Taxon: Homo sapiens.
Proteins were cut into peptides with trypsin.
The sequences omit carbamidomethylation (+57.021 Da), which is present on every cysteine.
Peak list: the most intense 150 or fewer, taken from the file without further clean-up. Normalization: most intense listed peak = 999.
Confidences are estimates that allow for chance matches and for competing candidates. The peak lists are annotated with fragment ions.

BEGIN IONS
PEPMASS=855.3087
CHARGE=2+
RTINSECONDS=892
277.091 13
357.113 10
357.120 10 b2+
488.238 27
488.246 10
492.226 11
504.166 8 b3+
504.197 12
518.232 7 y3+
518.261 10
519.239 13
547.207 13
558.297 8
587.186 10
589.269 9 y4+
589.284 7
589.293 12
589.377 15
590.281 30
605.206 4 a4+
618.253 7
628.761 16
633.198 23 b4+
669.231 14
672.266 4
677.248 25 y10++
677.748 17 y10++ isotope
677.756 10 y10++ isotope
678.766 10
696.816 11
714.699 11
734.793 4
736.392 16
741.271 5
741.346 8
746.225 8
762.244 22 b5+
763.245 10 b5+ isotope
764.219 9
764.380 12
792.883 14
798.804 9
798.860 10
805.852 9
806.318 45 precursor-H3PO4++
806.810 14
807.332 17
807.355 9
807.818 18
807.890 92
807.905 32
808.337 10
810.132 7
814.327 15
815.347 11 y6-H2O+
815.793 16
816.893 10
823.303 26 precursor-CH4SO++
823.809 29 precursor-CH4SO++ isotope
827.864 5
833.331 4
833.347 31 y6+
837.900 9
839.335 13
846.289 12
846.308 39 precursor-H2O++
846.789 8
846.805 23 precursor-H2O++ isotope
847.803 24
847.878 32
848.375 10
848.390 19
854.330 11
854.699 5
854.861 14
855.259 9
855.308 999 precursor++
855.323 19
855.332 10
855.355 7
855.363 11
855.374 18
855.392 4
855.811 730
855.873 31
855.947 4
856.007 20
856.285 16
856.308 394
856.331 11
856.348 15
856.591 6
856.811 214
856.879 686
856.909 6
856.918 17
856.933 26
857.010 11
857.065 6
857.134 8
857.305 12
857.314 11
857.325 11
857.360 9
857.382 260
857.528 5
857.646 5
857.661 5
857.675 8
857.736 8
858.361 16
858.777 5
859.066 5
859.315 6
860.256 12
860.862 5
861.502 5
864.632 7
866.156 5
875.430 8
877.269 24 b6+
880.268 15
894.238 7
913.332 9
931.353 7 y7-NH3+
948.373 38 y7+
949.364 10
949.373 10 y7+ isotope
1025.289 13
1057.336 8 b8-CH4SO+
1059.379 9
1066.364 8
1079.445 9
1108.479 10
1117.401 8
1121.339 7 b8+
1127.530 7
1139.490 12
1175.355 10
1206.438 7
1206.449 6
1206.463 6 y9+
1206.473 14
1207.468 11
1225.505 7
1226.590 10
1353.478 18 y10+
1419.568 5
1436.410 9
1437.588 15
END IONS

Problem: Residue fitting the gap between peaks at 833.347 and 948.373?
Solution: A gap of 115.026 fits aspartate (D), residue mass 115.027.

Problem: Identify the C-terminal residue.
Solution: Lysine, written K.

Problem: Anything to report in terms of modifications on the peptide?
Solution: Yes, the peptide has phosphorylation on Y1, oxidation on M3 and phosphorylation on Y10.

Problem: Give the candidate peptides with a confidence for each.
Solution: Y[Phospho]LM[Oxidation]EEDEDAY[Phospho]KK (99%)